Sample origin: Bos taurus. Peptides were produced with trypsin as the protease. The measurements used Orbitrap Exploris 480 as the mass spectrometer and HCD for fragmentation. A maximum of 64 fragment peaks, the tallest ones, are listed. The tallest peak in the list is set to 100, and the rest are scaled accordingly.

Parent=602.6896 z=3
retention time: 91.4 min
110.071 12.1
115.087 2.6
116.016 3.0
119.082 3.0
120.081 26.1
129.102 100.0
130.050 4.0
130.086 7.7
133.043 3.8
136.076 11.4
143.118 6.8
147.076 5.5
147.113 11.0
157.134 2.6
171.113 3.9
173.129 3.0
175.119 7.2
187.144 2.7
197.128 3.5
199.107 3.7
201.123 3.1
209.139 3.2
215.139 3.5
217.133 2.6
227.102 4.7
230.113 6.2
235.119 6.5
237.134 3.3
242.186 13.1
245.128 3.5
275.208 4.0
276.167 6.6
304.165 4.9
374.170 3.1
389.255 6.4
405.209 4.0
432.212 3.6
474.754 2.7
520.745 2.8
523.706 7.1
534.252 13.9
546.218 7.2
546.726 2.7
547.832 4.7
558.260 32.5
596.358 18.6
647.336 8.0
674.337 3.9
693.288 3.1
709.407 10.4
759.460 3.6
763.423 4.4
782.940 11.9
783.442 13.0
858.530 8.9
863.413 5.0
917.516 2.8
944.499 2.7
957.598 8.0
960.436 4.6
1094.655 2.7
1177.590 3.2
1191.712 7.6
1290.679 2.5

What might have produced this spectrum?
LKFPEPHVVLEELKK
How sure: very high, 99%

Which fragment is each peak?
immonium H 110.071
immonium F 120.081
y1-H2O 129.102
y1-NH3 130.086
y1 147.113
b2 242.186
y2 275.208
int. FPE 374.170
b3 389.255
y9^2 547.832
y10^2 596.358
y12^2 709.407
y6 759.460
y13^2 782.940
y13^2 isotope 783.442
y7 858.530
y8 957.598
y9 1094.655
y10 1191.712

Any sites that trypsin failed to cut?
No cut occurred after K2 and K14, so the count is 2.

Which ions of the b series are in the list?
b2 and b3.